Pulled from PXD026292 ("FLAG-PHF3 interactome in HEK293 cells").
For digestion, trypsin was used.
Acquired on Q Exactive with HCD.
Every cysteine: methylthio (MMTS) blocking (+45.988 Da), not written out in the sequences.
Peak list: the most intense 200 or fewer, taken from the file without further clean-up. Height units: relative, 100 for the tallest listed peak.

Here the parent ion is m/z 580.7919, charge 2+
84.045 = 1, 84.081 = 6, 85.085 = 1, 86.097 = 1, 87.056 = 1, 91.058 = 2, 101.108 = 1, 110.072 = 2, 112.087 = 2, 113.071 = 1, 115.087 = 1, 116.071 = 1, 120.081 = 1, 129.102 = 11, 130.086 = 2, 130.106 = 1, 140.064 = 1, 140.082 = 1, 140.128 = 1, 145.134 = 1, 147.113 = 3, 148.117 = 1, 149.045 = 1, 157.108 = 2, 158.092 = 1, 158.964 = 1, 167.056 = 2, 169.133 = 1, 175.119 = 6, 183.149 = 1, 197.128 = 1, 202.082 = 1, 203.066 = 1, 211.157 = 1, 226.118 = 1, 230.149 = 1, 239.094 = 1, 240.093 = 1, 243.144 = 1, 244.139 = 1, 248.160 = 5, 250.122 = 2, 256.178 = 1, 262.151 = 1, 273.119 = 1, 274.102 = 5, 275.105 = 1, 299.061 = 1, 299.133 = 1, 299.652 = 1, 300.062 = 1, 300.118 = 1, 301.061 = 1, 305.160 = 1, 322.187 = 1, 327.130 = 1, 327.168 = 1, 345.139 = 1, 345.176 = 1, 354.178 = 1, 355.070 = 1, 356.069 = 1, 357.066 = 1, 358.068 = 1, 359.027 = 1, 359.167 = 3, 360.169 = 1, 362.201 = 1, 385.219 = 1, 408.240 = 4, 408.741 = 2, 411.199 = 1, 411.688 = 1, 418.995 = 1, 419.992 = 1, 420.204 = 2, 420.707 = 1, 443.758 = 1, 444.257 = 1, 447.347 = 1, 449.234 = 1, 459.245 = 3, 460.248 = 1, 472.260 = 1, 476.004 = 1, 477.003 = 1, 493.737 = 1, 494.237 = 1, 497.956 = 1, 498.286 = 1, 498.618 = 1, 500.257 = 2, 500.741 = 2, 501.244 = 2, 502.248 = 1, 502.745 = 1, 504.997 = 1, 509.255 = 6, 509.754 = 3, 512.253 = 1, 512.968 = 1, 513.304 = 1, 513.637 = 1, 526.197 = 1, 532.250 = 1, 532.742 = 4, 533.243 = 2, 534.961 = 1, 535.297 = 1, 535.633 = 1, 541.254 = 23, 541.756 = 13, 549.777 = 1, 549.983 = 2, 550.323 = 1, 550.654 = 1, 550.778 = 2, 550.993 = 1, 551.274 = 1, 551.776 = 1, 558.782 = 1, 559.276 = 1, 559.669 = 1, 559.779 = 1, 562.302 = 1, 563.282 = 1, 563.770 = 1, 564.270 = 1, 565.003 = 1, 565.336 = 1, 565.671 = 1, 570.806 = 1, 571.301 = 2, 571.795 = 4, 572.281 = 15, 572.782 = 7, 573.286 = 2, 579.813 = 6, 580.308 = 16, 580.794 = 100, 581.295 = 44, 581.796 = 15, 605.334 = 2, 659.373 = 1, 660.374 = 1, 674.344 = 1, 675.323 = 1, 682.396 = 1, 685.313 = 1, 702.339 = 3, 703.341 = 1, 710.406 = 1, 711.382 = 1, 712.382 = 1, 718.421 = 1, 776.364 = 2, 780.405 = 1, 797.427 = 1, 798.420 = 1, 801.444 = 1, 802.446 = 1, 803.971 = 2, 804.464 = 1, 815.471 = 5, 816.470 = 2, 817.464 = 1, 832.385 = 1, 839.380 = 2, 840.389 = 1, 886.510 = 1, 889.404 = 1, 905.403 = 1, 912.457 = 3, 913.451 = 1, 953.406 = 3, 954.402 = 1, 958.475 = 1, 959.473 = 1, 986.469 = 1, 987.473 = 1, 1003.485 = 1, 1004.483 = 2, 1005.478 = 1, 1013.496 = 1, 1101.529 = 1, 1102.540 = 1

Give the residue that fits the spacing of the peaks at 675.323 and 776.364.
The match is threonine (T): gap 101.041, residue mass 101.048.

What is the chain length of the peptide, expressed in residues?
Number of residues: 9.

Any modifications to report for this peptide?
Negative.

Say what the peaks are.
175.119 -> y(1) | 322.187 -> y(2) | 459.245 -> y(3) | 675.323 -> y(5) | 776.364 -> y(6) | 905.403 -> y(7) | 1004.483 -> y(8) | 256.178 -> b(2) | 385.219 -> b(3) | 702.339 -> b(6) | 420.204 -> b(7)^2 | 986.469 -> b(8) | 493.737 -> b(8)^2 | 157.108 -> y(1)-H2O | 158.092 -> y(1)-NH3 | 305.160 -> y(2)-NH3 | 685.313 -> b(6)-NH3 | 411.199 -> b(7)-H2O^2 | 411.688 -> b(7)-NH3^2 | 674.344 -> a(6) | 958.475 -> a(8) | 572.281 -> p-NH3^2 | 580.794 -> p^2 | 84.045 -> immonium E-H2O | 110.072 -> immonium H | 112.087 -> immonium R-NH3 | 120.081 -> immonium F | 420.707 -> b(7)^2+i | 460.248 -> y(3)+i | 494.237 -> b(8)^2+i | 572.782 -> p-NH3^2+i | 573.286 -> p-NH3^2+2i | 581.295 -> p^2+i | 581.796 -> p^2+2i | 703.341 -> b(6)+i | 959.473 -> a(8)+i | 987.473 -> b(8)+i | 1005.478 -> y(8)+i

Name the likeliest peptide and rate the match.
RVETSEHFR
Reliability: 99%
Close rivals: none

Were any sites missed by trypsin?
Missed cleavage count: 1; located after R1.

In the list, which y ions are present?
y1, y2, y3, y5, y6, y7 and y8.